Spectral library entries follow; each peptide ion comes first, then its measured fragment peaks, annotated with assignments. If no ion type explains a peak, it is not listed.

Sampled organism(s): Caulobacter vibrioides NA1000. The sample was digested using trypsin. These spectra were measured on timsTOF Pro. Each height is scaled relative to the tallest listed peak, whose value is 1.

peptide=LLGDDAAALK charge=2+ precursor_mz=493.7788
331.235 0.077 y3+,
359.118 0.126 internal-GDDA,
402.271 0.041 y4+,
703.359 0.078 y7+,
760.384 1.000 y8+,
873.470 0.149 y9+
Posterior probability: 98%

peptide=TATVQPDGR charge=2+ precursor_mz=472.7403
215.112 0.034 y2-NH3+,
232.141 0.125 y2+,
256.129 0.042 b3-H2O+,
274.140 0.038 b3+,
341.143 0.056 internal-QPD,
347.167 0.029 y3+,
355.202 0.075 b4-H2O+,
413.213 0.053 y8-H2O++,
444.219 1.000 y4+,
555.248 0.153 y5-NH3+,
572.278 0.872 y5+,
654.325 0.058 y6-NH3+,
671.348 0.449 y6+,
772.396 0.679 y7+,
843.433 0.029 y8+
Posterior probability: 90%